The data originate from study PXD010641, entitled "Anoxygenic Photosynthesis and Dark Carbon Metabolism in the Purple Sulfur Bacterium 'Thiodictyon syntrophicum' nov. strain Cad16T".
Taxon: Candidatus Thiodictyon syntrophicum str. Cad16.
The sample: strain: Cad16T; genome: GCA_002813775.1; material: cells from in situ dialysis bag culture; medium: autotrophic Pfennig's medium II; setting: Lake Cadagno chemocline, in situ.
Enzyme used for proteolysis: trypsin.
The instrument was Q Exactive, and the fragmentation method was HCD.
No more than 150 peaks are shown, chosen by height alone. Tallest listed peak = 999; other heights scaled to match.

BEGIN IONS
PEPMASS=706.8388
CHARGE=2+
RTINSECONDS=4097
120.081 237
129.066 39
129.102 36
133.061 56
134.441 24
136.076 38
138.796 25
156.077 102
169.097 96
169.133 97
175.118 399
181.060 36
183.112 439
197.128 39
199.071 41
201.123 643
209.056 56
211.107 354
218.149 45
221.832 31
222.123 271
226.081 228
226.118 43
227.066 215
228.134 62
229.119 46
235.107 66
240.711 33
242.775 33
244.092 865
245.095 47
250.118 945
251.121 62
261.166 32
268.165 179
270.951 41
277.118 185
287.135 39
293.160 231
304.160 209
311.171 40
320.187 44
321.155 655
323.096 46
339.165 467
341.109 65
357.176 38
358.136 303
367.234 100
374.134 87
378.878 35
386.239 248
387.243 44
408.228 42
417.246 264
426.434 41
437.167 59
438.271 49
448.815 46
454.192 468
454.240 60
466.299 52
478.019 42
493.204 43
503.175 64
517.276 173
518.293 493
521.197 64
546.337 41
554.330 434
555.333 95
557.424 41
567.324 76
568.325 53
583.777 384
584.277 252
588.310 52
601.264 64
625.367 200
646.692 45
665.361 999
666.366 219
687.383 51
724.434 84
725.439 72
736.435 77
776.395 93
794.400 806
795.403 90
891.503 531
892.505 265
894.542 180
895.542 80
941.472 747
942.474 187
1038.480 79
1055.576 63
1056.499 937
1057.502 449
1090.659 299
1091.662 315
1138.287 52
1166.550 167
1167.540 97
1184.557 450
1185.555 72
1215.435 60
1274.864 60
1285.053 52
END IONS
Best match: EVQDFEFTIER (confidence 0.99)
PTMs: none
Formula: C63H93N15O22
Calculated monoisotopic mass: 1411.6620 Da
Matched intensity: 54%
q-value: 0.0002
Protein: Pyruvate, phosphate dikinase (THSYN_04510, A0A2K8U4G1)
Residues: 324-334
Neutral mass: 1411.663 Da
Assigned peaks: y5 (665.361), y8 (1056.499), internal QD (244.092), y6 (794.400), y7 (941.472), a2 (201.123), y4 (518.293), b4-H2O (454.192), b3-H2O (339.165), y9 (1184.557), y8 iso1 (1057.502), y1 (175.118), y9-H2O++ (583.777), b2-H2O (211.107), y3 (417.246), y9-H2O++ iso1 (584.277), Imm-F (120.081), y5 iso1 (666.366), y2 (304.160), y7 iso1 (942.474), internal FE (277.118), y9-H2O (1166.550), y6-H2O (776.395), y6 iso1 (795.403), y8-H2O (1038.480), y9 iso1 (1185.555), b5-H2O (601.264), internal VQ (228.134), internal QD iso1 (245.095), b2 (229.119), y2-NH3 (287.135), b3 (357.176)